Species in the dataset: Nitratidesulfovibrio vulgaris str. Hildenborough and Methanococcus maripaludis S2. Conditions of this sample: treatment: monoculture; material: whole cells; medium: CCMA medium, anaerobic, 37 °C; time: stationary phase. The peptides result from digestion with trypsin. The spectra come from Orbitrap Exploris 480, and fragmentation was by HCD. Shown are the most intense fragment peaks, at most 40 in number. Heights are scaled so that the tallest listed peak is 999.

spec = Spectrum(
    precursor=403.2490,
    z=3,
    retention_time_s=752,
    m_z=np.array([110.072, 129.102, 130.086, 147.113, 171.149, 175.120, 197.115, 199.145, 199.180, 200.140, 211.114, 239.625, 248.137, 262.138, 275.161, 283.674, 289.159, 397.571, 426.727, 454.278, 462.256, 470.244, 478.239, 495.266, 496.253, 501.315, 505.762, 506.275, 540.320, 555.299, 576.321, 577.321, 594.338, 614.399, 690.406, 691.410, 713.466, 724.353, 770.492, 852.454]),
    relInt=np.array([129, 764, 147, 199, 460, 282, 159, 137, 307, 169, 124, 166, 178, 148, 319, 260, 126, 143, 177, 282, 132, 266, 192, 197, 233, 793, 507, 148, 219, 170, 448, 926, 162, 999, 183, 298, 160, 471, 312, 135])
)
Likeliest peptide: KATHGVLVNIR
How sure: near certain, 99%
Also possible: none close
Formula: C53H94N18O14
Calculated mass: 1206.7197 Da
Precursor mass error: +4.5 ppm
Explained intensity: 44%
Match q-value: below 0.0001
Protein match: ATP/GTP-binding site motif A (P-loop):PUA domain:Queuine/other tRNA-ribosyltransferase:Uncharacterized domain 2 (MMP1595, Q6LWV9)
Residues: 525-535
Organism: Methanococcus maripaludis
Order not shown by the fragments: V8-I10
Interpreted peaks: y1 at 175.120, y4 at 501.315, y5 at 614.399, y6 at 713.466, y7 at 770.492, y8^2 at 454.278, y10^2 at 540.320, b2 at 200.140, b5 at 495.266, b5^2 at 248.137, b6 at 594.338, b4-NH3^2 at 211.114, b5-NH3 at 478.239, b5-NH3^2 at 239.625, b6-H2O at 576.321, b6-NH3^2 at 289.159, parent-NH3^3 at 397.571, imm(H) at 110.072